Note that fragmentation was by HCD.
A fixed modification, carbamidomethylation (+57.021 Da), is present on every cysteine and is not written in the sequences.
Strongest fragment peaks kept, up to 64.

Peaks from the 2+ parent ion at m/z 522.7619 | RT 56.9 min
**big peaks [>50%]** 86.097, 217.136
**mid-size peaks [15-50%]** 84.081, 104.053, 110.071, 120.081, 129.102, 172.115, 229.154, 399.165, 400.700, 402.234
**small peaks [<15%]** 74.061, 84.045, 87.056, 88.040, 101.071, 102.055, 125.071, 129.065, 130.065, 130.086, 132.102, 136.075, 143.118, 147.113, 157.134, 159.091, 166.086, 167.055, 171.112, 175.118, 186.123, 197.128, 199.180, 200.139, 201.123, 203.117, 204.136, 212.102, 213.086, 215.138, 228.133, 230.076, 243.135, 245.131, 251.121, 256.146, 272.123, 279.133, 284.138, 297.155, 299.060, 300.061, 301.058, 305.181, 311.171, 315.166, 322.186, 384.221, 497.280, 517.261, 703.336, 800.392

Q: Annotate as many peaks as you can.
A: y_1 147.11, y_2 204.14, y_3 305.18, y_4 402.23, y_5 517.26, y_6 703.34, y_7 800.39, y_7++ 400.70, b_2 245.13, y_1-H2O 129.10, y_1-NH3 130.09, y_2-H2O 186.12, y_4-H2O 384.22, a_2 217.14, DP internal 213.09, PW-CO internal 256.15, PW internal 284.14, PWD internal 399.17, imm. T 74.06, imm. K-NH3 84.08, imm. L/I 86.10, imm. D 88.04, imm. M 104.05, imm. W 159.09

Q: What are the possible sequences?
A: MLPWDPTGK [99%]

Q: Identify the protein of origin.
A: Small ribosomal subunit protein uS3 (RPS3, P23396), residues 189 to 197.

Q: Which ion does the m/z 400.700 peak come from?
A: That peak, m/z 400.700, is y_7++: the last 7 residues (PWDPTGK), charge 2+.

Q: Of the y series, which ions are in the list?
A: y1, y2, y3, y4, y5, y6 and y7.

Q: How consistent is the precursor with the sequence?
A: Theory gives m/z 522.7628; the error is then -1.7 ppm.